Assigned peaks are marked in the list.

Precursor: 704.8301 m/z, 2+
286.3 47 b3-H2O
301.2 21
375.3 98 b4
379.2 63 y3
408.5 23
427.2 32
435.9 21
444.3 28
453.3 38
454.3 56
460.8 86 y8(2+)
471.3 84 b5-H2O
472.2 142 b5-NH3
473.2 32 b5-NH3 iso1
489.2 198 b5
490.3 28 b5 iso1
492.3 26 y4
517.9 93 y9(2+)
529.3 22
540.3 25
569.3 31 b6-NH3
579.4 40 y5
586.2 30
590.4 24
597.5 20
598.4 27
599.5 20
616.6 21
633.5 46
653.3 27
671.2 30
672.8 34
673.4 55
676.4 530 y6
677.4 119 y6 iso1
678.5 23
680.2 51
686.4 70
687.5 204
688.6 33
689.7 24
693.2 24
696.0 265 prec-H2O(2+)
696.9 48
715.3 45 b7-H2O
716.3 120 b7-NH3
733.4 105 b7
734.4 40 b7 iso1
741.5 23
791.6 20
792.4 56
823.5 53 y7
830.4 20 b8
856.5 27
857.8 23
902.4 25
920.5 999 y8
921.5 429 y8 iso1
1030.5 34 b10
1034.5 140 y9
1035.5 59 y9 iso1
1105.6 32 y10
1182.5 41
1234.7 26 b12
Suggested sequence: STDANPFPSIM(+15.99)GR (prob. 99%)
Bond coverage: 9 of 12
Neutral mass: 1407.646 Da
Order taken from the database: S1-D3, M11-G12

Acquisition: Species in the dataset: Bathymodiolus thermophilus and Bathymodiolus azoricus. Sample details: material: gill tissue. The proteins had been digested by trypsin. The fragment scans are low resolution (about ±0.5 m/z).